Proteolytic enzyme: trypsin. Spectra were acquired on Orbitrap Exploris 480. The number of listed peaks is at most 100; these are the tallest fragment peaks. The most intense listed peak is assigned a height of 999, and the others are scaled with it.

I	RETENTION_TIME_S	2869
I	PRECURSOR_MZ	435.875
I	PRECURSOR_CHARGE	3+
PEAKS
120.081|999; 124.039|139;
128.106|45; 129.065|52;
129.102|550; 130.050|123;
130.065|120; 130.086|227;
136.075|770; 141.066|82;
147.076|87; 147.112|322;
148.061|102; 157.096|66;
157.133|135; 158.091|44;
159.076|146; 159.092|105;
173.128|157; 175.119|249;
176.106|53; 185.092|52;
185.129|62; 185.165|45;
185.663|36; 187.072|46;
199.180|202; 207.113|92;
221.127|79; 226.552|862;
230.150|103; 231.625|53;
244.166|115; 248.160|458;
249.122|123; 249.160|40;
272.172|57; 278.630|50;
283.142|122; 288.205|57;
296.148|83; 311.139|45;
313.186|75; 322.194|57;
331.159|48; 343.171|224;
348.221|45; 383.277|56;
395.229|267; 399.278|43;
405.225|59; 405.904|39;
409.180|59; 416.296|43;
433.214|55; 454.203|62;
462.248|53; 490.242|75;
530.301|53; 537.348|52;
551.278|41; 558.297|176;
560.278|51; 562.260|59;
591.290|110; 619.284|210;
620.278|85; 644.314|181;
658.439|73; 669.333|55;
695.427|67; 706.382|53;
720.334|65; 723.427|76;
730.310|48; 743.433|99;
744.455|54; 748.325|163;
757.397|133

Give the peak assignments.
147.112: y1 +K
248.160: y2 +T
395.229: y3 +F
558.297: y4 +Y
560.278: y8^2
187.072: b2 +GE
343.171: b3 +R
490.242: b4 +F
619.284: b5 +E
748.325: b6 +E
129.102: y1-H2O
130.086: y1-NH3
230.150: y2-H2O
669.333: y5-H2O
551.278: y8-H2O^2
730.310: b6-H2O
159.076: a2
462.248: a4
591.290: a5
720.334: a6
221.127: int(FT-CO)
249.122: int(FT)
283.142: int(YF-CO)
311.139: int(YF)
562.260: int(ERFE)
120.081: immonium F
136.075: immonium Y

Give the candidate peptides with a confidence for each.
GERFEEYFTK 99%

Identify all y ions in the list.
y1, y2, y3, y4 and y8.

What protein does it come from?
Acetamidase (CBS1_08860, A0ABX5QTK5), residues 103 to 112.

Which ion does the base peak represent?
mz=120.081; ion=immonium F; description=the immonium ion of phenylalanine

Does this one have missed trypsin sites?
1 (after R3).